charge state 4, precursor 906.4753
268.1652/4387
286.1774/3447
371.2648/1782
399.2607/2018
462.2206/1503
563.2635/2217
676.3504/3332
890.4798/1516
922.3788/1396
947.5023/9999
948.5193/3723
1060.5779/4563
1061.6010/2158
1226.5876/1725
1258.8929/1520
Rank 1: LTALIESVLITHQPTWDDC(+57.02)QQLLGTLLTGEEK
Chance of being right: 90%
Modifications: carbamidomethylation on C19; Chemical formula: C160H260N40O53S; Calculated monoisotopic mass: 3621.8600 Da; Mass error: +3.3 ppm; Observed mass: 3621.872 Da
Identified fragments:
268.1652	b3-H2O
286.1774	b3
371.2648	a4
399.2607	b4
462.2206	y4
563.2635	y5
676.3504	y6
890.4798	y8
947.5023	y9
1060.5779	y10
1226.5876	y21-NH3++

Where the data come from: In terms of species, the sample is from Mus musculus. Conditions of this sample: strain: GAN-KP gastric cancer cells; material: extracellular vesicles from conditioned medium. For digestion, trypsin was used. Instrument of acquisition: Q Exactive.